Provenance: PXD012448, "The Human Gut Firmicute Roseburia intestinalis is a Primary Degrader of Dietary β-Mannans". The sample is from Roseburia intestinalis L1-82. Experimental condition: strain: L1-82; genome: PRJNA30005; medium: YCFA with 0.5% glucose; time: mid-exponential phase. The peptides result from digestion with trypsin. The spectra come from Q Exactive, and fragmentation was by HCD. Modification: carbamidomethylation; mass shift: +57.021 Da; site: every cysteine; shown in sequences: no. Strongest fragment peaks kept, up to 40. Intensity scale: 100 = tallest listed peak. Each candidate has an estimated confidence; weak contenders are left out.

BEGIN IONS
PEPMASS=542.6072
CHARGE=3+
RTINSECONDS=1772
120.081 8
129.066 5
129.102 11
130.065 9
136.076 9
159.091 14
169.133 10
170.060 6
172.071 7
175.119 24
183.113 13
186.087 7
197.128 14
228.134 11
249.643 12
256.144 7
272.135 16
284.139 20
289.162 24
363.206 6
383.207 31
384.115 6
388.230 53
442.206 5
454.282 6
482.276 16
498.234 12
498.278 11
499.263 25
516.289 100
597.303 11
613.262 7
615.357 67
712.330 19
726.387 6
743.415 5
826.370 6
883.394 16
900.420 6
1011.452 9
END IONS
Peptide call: VPWVDDNGQVQVNR - 90%; or PVWVDDNGQVQVNR - 5%
Error: +2.5 ppm; Matched intensity: 85%; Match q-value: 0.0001; Source protein: Glutamate dehydrogenase (gdh, C7G5J4); Protein's organism: Roseburia intestinalis; Neutral mass: 1624.800 Da; Residues whose order the peaks leave open: V1-P2
Peak labels (first sequence): y1 175.119; y2 289.162; y3 388.230; y4 516.289; y5 615.357; y6 743.415; b2 197.128; b3 383.207; b4 482.276; b5 597.303; b6 712.330; b7 826.370; b8 883.394; b9 1011.452; y2-NH3 272.135; y4-H2O 498.278; y4-NH3 499.263; y6-NH3 726.387; a2 169.133; a4 454.282; internal NG 172.071; internal GQ 186.087; internal QV 228.134; internal PW-CO 256.144; internal PW 284.139; internal PWVD 498.234; internal PWVDD 613.262; W immonium 159.091